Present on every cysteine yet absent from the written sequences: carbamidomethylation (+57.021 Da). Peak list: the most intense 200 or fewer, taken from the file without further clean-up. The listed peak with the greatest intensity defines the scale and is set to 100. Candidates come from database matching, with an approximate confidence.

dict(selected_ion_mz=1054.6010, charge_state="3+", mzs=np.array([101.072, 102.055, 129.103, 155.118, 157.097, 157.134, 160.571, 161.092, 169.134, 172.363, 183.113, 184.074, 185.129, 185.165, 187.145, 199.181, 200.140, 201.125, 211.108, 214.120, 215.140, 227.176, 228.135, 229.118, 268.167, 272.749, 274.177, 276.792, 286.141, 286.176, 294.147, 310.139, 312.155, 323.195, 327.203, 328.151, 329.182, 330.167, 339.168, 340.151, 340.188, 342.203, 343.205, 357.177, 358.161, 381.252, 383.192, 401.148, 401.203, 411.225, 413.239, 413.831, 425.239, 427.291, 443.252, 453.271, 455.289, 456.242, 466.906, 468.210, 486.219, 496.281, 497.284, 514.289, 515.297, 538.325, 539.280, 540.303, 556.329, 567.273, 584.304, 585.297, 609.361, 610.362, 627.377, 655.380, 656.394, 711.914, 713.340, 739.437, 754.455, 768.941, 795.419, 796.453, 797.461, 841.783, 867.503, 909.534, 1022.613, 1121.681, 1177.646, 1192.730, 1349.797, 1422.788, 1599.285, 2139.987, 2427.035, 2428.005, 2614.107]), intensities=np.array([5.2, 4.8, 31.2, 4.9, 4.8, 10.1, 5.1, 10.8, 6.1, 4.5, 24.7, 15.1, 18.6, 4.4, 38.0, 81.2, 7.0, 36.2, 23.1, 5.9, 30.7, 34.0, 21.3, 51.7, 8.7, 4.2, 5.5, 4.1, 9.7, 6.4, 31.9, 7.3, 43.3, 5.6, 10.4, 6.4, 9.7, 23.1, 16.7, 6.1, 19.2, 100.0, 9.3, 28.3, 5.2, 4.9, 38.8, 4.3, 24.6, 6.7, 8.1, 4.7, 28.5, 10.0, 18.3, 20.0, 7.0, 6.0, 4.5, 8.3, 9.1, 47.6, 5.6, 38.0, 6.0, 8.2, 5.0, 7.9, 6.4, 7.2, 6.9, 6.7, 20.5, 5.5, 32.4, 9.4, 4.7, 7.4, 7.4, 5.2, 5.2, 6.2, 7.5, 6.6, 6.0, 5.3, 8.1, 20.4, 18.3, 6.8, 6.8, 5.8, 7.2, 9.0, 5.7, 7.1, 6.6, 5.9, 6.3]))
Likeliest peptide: LIDLTAPTEIVKQIIVNIEAGVEVEVTIAA
Match confidence: probable
Modified residues: none
Molecular formula: C143H245N33O46
Share of listed intensity explained: 41%
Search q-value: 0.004
Measured neutral mass: 3160.781 Da
Order taken from the database: P7-Q13, I14-T27
What each peak is:
101.072 → Imm-Q
102.055 → Imm-E
161.092 → y2
199.181 → a2
227.176 → b2
228.135 → AGV internal
268.167 → LTA-H2O internal
274.177 → y3
286.141 → GVE internal
286.176 → LTA internal
310.139 → PTE-H2O internal
312.155 → DLT-H2O internal
327.203 → IVN internal
328.151 → PTE internal
330.167 → DLT internal
339.168 → NIE-H2O internal
340.151 → EVE-H2O internal
342.203 → b3
343.205 → b3 13C
357.177 → NIE internal
358.161 → EVE internal
401.203 → DLTA internal
427.291 → a4
443.252 → IDLT internal
455.289 → b4
538.325 → b5-H2O
540.303 → PTEIV internal
556.329 → b5
609.361 → b6-H2O
610.362 → b6-H2O 13C
627.377 → b6
711.914 → b13²⁺

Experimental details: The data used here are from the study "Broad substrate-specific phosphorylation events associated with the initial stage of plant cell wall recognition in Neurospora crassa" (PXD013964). Sample: Neurospora crassa. Experimental condition: strain: FGSC 2489; genotype: wild type; medium: Vogel's salts, pre-grown on 2% sucrose; treatment: D-xylose; dose: 2 mM; time: 2 minute. Peptides were produced with trypsin as the protease. Spectrometer: Q Exactive.